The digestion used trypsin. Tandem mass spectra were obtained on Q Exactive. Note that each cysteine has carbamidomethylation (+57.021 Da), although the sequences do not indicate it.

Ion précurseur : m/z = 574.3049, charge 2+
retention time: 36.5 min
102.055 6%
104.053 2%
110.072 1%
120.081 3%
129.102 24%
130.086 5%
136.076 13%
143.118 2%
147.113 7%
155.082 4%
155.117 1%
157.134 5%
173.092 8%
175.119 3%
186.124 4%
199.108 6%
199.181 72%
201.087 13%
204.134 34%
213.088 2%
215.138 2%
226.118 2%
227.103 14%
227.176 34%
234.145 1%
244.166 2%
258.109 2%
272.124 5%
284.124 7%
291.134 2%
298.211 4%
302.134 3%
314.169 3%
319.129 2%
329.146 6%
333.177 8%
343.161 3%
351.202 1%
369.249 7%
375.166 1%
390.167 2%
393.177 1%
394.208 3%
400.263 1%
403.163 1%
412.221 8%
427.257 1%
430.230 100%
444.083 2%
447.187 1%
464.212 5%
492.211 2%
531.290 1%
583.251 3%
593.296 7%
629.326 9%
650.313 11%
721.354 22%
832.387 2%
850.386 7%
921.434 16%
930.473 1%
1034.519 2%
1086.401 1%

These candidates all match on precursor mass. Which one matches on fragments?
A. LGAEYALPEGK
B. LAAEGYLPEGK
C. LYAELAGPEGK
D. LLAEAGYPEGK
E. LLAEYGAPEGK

Answer: D
For the b and y ions, the match counts are 5 for A, 5 for B, 5 for C, 13 for D and 11 for E.

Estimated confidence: confident, 99%
Marked peaks: 102.055 [imm. E], 129.102 [y1-18], 130.086 [y1-17], 136.076 [imm. Y], 147.113 [y1], 173.092 [AE-28 internal], 186.124 [y2-18], 199.108 [PE-28 internal], 199.181 [a2], 201.087 [AE internal], 204.134 [y2], 227.103 [PE internal], 227.176 [b2], 258.109 [EAG internal], 272.124 [AEA internal], 284.124 [PEG internal], 298.211 [b3], 314.169 [LAE internal], 329.146 [AEAG internal], 333.177 [y3], 390.167 [YPE internal], 412.221 [y4-18], 427.257 [b4], 430.230 [y4], 447.187 [GYPE internal], 593.296 [y5], 650.313 [y6], 721.354 [y7], 832.387 [y8-18], 850.386 [y8], 921.434 [y9], 1034.519 [y10]